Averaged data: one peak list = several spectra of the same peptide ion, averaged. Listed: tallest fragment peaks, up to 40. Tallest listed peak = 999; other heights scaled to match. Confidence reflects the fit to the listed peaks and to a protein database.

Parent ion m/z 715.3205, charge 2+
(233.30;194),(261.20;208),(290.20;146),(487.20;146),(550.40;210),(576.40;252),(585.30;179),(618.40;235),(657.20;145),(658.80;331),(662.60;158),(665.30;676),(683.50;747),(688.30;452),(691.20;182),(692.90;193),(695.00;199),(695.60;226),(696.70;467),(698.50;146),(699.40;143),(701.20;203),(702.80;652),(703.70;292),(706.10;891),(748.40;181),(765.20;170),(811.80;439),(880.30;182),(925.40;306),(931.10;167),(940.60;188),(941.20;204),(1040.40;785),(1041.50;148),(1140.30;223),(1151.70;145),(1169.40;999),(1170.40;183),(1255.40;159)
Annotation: {"290.20": "y2 +DR", "550.40": "y4 +M(+15.99)I", "665.30": "y5 +D", "925.40": "y7 +IM(+15.99)", "1040.40": "y8 +D", "1169.40": "y9 +E", "585.30": "y9^2", "658.80": "y10^2 +F", "261.20": "b2 +IF", "618.40": "b5 +EDI", "765.20": "b6 +M(+15.99)", "880.30": "b7 +D", "1140.30": "b9 +M(+15.99)I", "1255.40": "b10 +D", "576.40": "y9-H2O^2", "487.20": "b4-H2O", "233.30": "a2", "706.10": "precursor-H2O^2", "1041.50": "y8 M+1", "1170.40": "y9 M+1"}
Match: IFEDIM(+15.99)DM(+15.99)IDR
Match confidence: high, 99%
Mods: oxidation on M6 and oxidation on M8
Chemical formula: C60H96N14O22S2
Theoretical neutral mass: 1428.6265 Da
Share of listed intensity explained: 55%
Bonds covered: 9 of 10
Source protein: Tubulin gamma chain (gtb1, P25295)
Organism: Schizosaccharomyces pombe
Order not fixed by the main ion series: M8-I9

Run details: The origin of the sample is Schizosaccharomyces pombe. For these spectra the fragmentation method was CID. Fragment masses are of low resolution, good to about 0.5 m/z.